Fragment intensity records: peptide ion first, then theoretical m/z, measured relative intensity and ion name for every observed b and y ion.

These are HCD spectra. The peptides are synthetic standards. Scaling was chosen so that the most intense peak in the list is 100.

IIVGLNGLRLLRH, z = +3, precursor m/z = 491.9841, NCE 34
156.08[13%] [y1] 227.18[15%] [b2] 312.18[1%] [y2] 326.24[1%] [b3] 425.26[1%] [y3]
432.78[1%] [y7(2+)] 489.80[2%] [y8(2+)] 538.35[2%] [y4] 546.34[3%] [y9(2+)] 574.85[31%] [y10(2+)]
624.39[100%] [y11(2+)] 680.93[17%] [y12(2+)] 936.60[1%] [b9]

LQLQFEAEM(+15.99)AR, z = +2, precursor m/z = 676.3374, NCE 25
175.12[3%] [y1] 242.15[100%] [b2] 246.16[3%] [y2] 355.23[22%] [b3] 393.19[5%] [y3]
435.19[1%] [y7(2+)] 483.29[10%] [b4] 499.22[2%] [y8(2+)] 522.23[8%] [y4] 555.77[13%] [y9(2+)]
593.27[18%] [y5] 619.80[6%] [y10(2+)] 630.36[6%] [b5] 722.31[26%] [y6] 759.40[2%] [b6]
830.44[1%] [b7] 869.38[53%] [y7] 959.48[1%] [b8] 997.44[34%] [y8] 1106.52[1%] [b9]
1110.52[62%] [y9] 1177.56[1%] [b10] 1238.58[1%] [y10]

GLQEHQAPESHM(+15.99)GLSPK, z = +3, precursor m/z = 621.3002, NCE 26
147.11[9%] [y1] 171.11[32%] [b2] 244.17[82%] [y2] 299.17[30%] [b3] 331.20[31%] [y3]
382.69[3%] [b7(2+)] 393.20[23%] [y7(2+)] 428.21[16%] [b4] 431.21[5%] [b8(2+)] 436.72[100%] [y8(2+)]
495.74[12%] [b9(2+)] 501.24[3%] [y9(2+)] 501.30[29%] [y5] 539.25[3%] [b10(2+)] 549.77[100%] [y10(2+)]
565.27[60%] [b5] 585.28[60%] [y11(2+)] 607.78[43%] [b11(2+)] 648.34[43%] [y6] 649.31[38%] [y12(2+)]
681.30[33%] [b12(2+)] 693.33[41%] [b6] 709.81[7%] [b13(2+)] 717.84[91%] [y13(2+)] 764.37[71%] [b7]
766.35[32%] [b14(2+)] 782.36[63%] [y14(2+)] 785.40[17%] [y7] 809.87[66%] [b15(2+)] 846.39[48%] [y15(2+)]
858.39[3%] [b16(2+)] 872.43[18%] [y8] 990.46[44%] [b9] 1001.47[5%] [y9] 1077.50[15%] [b10]
1098.52[20%] [y10]

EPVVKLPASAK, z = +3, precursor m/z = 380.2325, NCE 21
147.11[5%] [y1] 218.15[3%] [y2] 227.10[1%] [b2] 237.14[39%] [y5(2+)] 293.68[2%] [y6(2+)]
305.18[16%] [y3] 357.73[27%] [y7(2+)] 376.22[24%] [y4] 407.26[15%] [y8(2+)] 456.80[27%] [y9(2+)]
473.27[100%] [y5] 505.32[2%] [y10(2+)] 586.36[13%] [y6] 714.45[6%] [y7] 813.52[1%] [y8]

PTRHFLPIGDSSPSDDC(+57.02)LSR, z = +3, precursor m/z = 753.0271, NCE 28
175.12[2%] [y1] 199.11[1%] [b2] 262.15[3%] [y2] 320.17[5%] [b5(2+)] 355.21[2%] [b3]
375.24[1%] [y3] 376.71[16%] [b6(2+)] 425.24[26%] [b7(2+)] 475.21[42%] [y8(2+)] 481.78[15%] [b8(2+)]
492.27[4%] [b4] 510.29[6%] [b9(2+)] 518.72[7%] [y9(2+)] 535.27[7%] [y4] 562.24[1%] [y10(2+)]
567.81[21%] [b10(2+)] 611.32[16%] [b11(2+)] 639.34[9%] [b5] 648.26[1%] [y12(2+)] 650.29[7%] [y5]
654.84[22%] [b12(2+)] 703.36[1%] [b13(2+)] 704.80[1%] [y13(2+)] 752.42[76%] [b6] 753.33[100%] [y14(2+)]
765.32[5%] [y6] 804.39[2%] [b15(2+)] 809.87[3%] [y15(2+)] 849.47[1%] [b7] 852.35[10%] [y7]
861.91[1%] [b16(2+)] 941.92[1%] [b17(2+)] 949.40[70%] [y8] 962.56[4%] [b8] 1019.58[2%] [b9]
1029.99[1%] [y18(2+)] 1036.44[13%] [y9] 1080.51[1%] [y19(2+)] 1123.47[12%] [y10] 1134.61[4%] [b10]
1221.64[2%] [b11] 1238.50[5%] [y11] 1295.52[20%] [y12] 1308.67[5%] [b12] 1408.60[3%] [y13]
1505.65[3%] [y14]

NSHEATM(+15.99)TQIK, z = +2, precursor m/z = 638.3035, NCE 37
147.11[100%] [y1] 260.20[53%] [y2] 339.14[46%] [b3] 388.26[9%] [y3] 468.18[44%] [b4]
489.30[19%] [y4] 537.77[31%] [y9(2+)] 539.22[27%] [b5] 640.27[21%] [b6] 737.39[22%] [y6]
787.30[10%] [b7] 808.42[44%] [y7] 937.47[47%] [y8]

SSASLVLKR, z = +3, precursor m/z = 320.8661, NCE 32
175.12[100%] [y1] 303.21[26%] [y2] 358.24[25%] [y6(2+)] 416.30[85%] [y3] 515.37[96%] [y4]
628.45[30%] [y5] 715.48[46%] [y6]

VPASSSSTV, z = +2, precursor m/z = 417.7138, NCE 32
118.09[100%] [y1] 197.13[23%] [b2] 219.13[37%] [y2] 268.17[18%] [b3] 355.20[19%] [b4]
442.23[13%] [b5] 529.26[10%] [b6] 616.29[7%] [b7]